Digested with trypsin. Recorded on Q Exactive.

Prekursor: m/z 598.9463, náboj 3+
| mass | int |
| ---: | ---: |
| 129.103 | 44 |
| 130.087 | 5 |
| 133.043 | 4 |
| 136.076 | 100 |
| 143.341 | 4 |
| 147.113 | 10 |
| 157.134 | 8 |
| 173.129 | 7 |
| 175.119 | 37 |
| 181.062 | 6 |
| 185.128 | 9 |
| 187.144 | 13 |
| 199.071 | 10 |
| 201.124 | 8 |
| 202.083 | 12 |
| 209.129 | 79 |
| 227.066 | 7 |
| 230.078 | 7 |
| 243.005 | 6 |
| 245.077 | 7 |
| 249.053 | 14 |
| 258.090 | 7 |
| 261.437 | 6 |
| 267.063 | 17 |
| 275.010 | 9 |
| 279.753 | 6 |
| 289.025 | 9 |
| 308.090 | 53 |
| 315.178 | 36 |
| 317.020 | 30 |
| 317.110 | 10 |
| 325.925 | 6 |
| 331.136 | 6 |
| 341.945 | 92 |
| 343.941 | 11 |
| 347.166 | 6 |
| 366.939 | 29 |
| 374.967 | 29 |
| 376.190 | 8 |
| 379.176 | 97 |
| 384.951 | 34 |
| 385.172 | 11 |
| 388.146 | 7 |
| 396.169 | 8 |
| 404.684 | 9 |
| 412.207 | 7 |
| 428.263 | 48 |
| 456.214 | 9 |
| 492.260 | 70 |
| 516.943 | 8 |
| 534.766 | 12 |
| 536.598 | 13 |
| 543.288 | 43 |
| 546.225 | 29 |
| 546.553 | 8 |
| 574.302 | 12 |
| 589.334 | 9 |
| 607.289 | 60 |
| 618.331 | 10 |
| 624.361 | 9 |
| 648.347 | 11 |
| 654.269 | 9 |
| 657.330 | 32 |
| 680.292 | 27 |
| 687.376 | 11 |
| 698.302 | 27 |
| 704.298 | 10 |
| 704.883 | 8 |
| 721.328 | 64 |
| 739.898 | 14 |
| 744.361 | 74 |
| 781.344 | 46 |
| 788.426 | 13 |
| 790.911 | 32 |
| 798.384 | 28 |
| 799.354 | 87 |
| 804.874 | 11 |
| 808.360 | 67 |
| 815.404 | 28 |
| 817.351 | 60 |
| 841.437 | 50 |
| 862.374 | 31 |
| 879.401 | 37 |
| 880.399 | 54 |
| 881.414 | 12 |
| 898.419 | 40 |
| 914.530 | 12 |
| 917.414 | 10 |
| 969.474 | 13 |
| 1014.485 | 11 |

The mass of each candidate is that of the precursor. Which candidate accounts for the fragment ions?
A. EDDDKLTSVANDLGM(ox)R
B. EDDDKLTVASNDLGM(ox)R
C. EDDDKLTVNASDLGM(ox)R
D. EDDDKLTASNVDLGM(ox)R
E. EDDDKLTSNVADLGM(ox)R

Which one? B, EDDDKLTVASNDLGM(ox)R. Tally of matched b and y ions: 7 for A, 10 for B, 7 for C, 6 for D and 6 for E.

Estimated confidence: very strong, 99%
What each peak is:
175.119: y1
379.176: y3
492.260: y4
607.289: y5
721.328: y6
808.360: y7
404.684: y7^2
879.401: y8
245.077: b2
817.351: b7
315.178: y3-CH4SO
428.263: y4-CH4SO
543.288: y5-CH4SO
657.330: y6-CH4SO
704.298: y6-NH3
744.361: y7-CH4SO
396.169: y7-NH3^2
815.404: y8-CH4SO
862.374: y8-NH3
227.066: b2-H2O
698.302: b6-H2O
799.354: b7-H2O
898.419: b8-H2O
317.110: int SND
388.146: int ASND